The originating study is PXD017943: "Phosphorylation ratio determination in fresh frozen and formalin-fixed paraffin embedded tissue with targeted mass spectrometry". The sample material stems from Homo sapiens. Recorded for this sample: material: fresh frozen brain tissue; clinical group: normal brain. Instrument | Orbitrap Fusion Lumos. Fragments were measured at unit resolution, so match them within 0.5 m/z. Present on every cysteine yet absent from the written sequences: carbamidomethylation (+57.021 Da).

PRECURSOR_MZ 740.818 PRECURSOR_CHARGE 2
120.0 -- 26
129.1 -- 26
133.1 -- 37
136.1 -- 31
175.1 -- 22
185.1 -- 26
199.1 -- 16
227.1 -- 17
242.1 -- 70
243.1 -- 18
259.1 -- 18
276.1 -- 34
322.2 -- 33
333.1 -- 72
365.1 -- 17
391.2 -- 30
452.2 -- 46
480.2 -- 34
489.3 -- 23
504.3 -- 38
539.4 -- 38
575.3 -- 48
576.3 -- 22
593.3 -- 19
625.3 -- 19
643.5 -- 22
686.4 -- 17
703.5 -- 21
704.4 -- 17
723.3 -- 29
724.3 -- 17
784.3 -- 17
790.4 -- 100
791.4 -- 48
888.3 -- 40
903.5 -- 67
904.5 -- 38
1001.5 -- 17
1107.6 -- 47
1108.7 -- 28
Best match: DCGFLSQALS(ph)FR
Confidence: near certain, 99%
PTMs: phosphorylation on S10; Elemental formula: C61H94N17O22PS; Theoretical neutral mass: 1479.6218 Da; Intensity explained: 63%; Backbone bonds with an ion: 7 of 11
Annotated peaks: imm(F) = 120.0 | y1 = 175.1 | b2-NH3 = 259.1 | b2 = 276.1 | y2 = 322.2 | b3 = 333.1 | y3-H3PO4 = 391.2 | a4 or y8-H3PO4 2+ = 452.2 | b4 = 480.2 | y3 = 489.3 | y4-H3PO4 = 504.3 | b5 = 593.3 | y6-H3PO4 = 703.5 | y6-NH3 = 784.3 | y7-H3PO4 = 790.4 | y7-H3PO4 isotope = 791.4 | y7 = 888.3 | y8-H3PO4 = 903.5 | y8-H3PO4 isotope = 904.5 | y8 = 1001.5 | y10-H3PO4 = 1107.6 | y10-H3PO4 isotope = 1108.7